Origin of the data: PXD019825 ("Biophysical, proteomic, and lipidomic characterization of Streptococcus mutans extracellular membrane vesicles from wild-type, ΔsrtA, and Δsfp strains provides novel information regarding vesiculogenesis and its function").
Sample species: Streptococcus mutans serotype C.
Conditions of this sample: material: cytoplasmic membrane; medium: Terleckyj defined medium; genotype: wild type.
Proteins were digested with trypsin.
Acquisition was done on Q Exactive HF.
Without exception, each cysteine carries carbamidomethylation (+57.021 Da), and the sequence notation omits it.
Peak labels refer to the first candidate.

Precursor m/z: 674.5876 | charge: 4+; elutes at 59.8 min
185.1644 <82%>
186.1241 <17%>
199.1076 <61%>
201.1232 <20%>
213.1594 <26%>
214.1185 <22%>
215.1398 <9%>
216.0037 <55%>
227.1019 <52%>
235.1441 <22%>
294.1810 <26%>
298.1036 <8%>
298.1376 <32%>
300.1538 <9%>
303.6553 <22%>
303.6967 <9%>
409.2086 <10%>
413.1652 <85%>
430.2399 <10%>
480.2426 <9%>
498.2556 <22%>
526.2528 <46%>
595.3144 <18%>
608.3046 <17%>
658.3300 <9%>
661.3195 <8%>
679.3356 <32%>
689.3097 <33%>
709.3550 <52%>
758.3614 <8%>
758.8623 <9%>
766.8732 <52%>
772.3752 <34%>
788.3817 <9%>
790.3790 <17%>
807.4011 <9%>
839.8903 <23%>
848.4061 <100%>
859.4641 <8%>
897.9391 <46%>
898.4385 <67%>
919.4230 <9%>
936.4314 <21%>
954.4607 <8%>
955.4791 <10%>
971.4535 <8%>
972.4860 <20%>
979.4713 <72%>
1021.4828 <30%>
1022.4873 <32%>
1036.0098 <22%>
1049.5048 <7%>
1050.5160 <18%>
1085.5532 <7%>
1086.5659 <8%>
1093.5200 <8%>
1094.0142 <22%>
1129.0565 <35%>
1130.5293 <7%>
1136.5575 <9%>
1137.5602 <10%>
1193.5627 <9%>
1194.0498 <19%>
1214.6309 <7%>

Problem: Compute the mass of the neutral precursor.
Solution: 2694.321 Da; that is (m/z − 1.00728) times 4.

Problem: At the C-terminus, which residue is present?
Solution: R, arginine.

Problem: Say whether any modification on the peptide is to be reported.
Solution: No, there is none to report.

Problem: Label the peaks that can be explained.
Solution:
y(14)^2: 848.4061
int. PEAD: 413.1652
a(2): 185.1644
y(16)^2: 979.4713
y(15)^2 M+1: 898.4385
y(12)^2: 709.3550
y(13)^2: 766.8732
int. PEADI: 526.2528
y(15)^2: 897.9391
y(19)^2: 1129.0565
int. PEADIY: 689.3097
int. PEA: 298.1376
b(2): 213.1594
y(14)-NH3^2: 839.8903
y(17)^2: 1036.0098
y(10)^2: 595.3144
y(7)^2: 430.2399
int. ADI: 300.1538
y(13)-NH3^2 M+1: 758.8623
y(20)^2: 1193.5627
y(13)-NH3^2: 758.3614
y(7): 859.4641
y(18)^2: 1093.5200

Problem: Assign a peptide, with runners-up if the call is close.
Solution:
1) VLPEADIYVYDNNSKDRTNELAR: 99%